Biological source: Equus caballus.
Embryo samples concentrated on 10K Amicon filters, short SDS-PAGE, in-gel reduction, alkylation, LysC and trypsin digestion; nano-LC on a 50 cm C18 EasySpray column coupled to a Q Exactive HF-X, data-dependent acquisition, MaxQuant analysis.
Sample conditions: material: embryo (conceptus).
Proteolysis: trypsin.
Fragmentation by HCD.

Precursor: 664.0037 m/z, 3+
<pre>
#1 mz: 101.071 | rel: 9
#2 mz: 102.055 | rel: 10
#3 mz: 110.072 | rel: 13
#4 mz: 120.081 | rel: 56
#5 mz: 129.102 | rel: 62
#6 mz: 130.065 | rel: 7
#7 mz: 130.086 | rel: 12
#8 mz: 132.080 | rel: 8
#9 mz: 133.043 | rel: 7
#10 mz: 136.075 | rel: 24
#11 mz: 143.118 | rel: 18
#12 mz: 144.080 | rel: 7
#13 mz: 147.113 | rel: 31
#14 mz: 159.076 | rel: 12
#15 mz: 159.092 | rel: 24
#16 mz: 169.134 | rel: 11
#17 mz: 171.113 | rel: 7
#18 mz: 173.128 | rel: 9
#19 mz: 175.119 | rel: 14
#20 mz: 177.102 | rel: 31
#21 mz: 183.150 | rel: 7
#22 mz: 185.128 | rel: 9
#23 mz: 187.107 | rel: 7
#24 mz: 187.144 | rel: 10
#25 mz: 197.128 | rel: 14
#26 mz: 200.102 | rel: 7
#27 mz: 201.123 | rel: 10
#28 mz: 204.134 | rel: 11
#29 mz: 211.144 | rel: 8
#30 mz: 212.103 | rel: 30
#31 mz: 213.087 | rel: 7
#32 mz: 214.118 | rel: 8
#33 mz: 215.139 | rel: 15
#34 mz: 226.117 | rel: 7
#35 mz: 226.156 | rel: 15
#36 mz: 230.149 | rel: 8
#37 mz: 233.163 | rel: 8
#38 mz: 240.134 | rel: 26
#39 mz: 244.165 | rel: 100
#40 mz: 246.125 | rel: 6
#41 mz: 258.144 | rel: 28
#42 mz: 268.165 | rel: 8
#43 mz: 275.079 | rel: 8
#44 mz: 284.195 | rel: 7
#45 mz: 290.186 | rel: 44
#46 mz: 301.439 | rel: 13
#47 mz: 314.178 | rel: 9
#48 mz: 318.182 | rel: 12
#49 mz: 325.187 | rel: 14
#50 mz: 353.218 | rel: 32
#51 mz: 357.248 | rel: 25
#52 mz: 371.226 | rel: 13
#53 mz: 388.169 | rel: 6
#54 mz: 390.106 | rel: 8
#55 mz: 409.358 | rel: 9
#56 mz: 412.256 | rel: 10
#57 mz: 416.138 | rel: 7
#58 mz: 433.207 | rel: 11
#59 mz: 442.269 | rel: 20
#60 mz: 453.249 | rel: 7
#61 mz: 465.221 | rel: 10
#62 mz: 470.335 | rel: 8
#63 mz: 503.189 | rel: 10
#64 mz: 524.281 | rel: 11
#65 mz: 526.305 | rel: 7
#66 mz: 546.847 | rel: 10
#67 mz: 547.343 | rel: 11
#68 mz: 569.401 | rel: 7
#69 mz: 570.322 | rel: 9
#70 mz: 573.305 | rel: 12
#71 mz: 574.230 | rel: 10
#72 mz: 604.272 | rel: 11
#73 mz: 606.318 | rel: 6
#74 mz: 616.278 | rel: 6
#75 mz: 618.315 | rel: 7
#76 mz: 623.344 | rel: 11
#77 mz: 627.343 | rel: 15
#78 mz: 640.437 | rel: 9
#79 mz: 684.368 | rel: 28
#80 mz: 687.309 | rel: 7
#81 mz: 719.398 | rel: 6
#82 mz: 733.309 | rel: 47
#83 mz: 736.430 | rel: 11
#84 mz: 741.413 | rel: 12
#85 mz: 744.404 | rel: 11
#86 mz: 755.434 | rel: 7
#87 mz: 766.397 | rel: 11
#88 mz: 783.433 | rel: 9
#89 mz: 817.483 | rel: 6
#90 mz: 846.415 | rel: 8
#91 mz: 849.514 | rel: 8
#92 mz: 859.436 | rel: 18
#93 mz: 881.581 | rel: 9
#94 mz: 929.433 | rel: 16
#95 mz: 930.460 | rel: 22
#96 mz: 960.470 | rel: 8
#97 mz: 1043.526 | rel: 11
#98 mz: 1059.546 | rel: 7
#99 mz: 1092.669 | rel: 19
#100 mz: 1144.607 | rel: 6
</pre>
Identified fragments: 102.055 (imm E) | 120.081 (imm F) | 129.102 (y_1-H2O) | 130.086 (y_1-NH3) | 133.043 (imm C(cam)) | 147.113 (y_1) | 177.102 (a_1) | 226.156 (y_2-H2O) | 244.165 (y_2) | 290.186 (a_2) | 318.182 (b_2) | 357.248 (y_3) | 390.106 (DC[+57.0215]N internal) | 416.138 (DGNE internal) | 433.207 (b_3) | 470.335 (y_4) | 503.189 (DC[+57.0215]NL internal) | 604.272 (b_5) | 733.309 (b_6) | 744.404 (y_6) | 846.415 (b_7) | 859.436 (y_7) | 929.433 (b_8-H2O) | 930.460 (y_8) | 1144.607 (y_10)
Best hit: [+57.0215]-FLDGNELTLADC[+57.0215]NLLPK - medium
Precursor neutral mass: 1988.989 Da